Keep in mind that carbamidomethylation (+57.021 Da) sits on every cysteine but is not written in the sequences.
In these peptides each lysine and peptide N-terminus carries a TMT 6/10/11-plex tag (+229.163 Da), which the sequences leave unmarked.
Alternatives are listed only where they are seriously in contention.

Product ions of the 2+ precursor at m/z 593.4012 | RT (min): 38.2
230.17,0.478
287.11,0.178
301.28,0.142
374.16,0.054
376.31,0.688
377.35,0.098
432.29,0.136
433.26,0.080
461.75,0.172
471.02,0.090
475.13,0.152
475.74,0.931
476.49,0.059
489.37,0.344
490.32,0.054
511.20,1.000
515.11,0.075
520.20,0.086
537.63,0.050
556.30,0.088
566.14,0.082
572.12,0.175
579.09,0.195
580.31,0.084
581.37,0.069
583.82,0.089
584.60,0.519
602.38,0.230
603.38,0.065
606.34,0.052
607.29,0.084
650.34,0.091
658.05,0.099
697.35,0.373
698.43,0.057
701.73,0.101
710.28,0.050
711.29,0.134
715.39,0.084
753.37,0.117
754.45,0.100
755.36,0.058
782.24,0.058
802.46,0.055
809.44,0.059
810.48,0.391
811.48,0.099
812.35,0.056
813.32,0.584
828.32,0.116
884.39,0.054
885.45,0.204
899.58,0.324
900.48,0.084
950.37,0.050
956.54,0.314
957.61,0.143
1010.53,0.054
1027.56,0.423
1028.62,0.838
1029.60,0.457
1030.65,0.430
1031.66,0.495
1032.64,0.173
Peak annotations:
* 376.31 = y1
* 584.60 = precursor-H2O²⁺
* 810.48 = b6
* 697.35 = b5
* 489.37 = y2
* 899.58 = y6
* 602.38 = y3
* 287.11 = b1
* 811.48 = b6 M+1
* 377.35 = y1 M+1
* 556.30 = a4
* 715.39 = y4
* 900.48 = y6 M+1
* 603.38 = y3 M+1
* 802.46 = y5
* 490.32 = y2 M+1
Shortlist:
  GPSLLLK, 0.99
PTMs: only the fixed ones
Calculated mass: 1184.7898 Da
Mass error: -1.7 ppm
Explained intensity: 28%
Source protein: Terminal uridylyltransferase 4 (TUT4, Q5TAX3)
Taxon: Homo sapiens
Neutral mass: 1184.788 Da
Stretches of unproven order: none

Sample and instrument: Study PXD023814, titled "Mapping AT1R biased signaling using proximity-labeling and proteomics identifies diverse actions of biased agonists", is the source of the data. The material is from Homo sapiens. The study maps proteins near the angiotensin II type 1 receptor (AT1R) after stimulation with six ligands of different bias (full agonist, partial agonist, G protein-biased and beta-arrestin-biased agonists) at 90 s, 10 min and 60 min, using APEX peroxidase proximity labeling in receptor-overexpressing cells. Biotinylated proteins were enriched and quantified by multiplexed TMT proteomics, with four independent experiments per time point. Experimental condition: material: cells (streptavidin-enriched proximity-labeled proteins); genotype: doxycycline-inducible AT1R-APEX overexpression; extract: biotin-streptavidin enrichment; method: TMT multiplexed labeling, Orbitrap. The protein sample was treated with trypsin for digestion. The fragmentation method was CID. Expect fragment mass errors of up to 0.5 m/z.